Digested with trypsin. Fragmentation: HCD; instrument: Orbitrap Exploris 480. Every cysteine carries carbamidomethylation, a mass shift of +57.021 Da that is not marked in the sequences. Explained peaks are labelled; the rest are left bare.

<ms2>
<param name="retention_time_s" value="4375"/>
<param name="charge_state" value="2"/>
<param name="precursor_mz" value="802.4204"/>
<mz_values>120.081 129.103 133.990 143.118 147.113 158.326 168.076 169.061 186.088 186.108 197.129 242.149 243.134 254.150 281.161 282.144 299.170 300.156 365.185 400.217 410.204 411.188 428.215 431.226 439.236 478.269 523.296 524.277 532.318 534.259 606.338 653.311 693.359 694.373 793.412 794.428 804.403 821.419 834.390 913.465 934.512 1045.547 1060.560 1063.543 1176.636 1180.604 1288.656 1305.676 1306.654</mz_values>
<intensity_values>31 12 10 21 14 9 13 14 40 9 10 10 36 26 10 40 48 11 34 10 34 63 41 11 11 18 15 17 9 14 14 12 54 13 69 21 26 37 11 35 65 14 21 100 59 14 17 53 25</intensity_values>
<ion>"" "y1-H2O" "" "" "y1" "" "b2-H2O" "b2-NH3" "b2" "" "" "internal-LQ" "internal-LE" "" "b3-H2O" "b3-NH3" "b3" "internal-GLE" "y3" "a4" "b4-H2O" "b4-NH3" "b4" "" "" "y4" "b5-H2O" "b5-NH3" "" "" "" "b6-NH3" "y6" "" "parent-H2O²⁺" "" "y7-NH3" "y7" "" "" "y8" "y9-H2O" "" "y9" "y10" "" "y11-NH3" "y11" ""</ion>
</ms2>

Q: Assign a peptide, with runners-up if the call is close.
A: QGLEIELQSQLSMK [0.99]

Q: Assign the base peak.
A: m/z 1063.543 is due to y9, that is, the last 9 residues (ELQSQLSMK), charge 1+.

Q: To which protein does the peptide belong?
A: Keratin, type I cytoskeletal 16 (KRT16, P08779), residues 341 to 354 (shared; other genes: 2).

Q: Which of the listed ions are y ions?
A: y1, y3, y4, y6, y7, y8, y9, y10 and y11.

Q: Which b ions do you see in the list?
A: b2, b3 and b4.